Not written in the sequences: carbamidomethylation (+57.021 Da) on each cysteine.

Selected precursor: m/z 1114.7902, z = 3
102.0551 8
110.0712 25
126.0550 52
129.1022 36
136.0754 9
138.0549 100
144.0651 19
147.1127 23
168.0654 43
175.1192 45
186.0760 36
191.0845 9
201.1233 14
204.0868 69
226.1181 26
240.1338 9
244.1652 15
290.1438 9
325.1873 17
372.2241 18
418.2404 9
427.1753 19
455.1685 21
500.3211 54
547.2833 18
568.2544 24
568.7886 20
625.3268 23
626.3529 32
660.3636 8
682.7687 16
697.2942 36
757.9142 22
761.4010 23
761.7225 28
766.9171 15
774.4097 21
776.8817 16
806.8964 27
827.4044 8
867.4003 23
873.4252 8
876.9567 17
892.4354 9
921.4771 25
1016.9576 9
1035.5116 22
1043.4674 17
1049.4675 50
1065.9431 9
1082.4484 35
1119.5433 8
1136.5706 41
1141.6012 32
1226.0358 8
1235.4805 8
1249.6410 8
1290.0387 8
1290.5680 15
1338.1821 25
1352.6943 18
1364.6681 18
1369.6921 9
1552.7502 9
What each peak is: 175.12: y1, 290.14: y2, 418.24: y3, 547.28: y4, 660.36: y5, 774.41: y6, 921.48: y7, 1035.51: y8, 1136.57: y9, 568.79: y9 2+, 1249.64: y10, 625.33: y10 2+, 1364.67: y11, 1552.75: y13, 776.88: y13 2+, 827.40: y14 2+, 455.17: b4, 568.25: b5, 697.29: b6, 867.40: b8, 1119.54: y9-NH3, 427.18: a4, 102.06: imm(E), 110.07: imm(H)
Top hit: MADHLEGLS[Phospho]S[Phospho]DDEETSTDITNFNLEKDR - 0.90
PTMs: phosphorylation on S9 and phosphorylation on S10
Molecular formula: C130H206N36O61P2S
Theoretical neutral mass: 3341.3320 Da
Share of listed intensity explained: 32%
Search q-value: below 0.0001
Source protein: PAX3- and PAX7-binding protein 1 (PAXBP1, Q9Y5B6)
Taxon: Homo sapiens
Observed mass: 3341.349 Da
Order taken from the database: M1-H4, G7-L8, S9-E14, S16-T17

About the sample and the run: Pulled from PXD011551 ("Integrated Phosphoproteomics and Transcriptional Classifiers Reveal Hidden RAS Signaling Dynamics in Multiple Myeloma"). Origin (species): Homo sapiens. Sample details: health: multiple myeloma; strain: AMO-1; extract: phosphopeptide enrichment (Fe3+-IMAC). Cleavage enzyme: trypsin. MS2 spectra: HCD, acquired on Q Exactive Plus.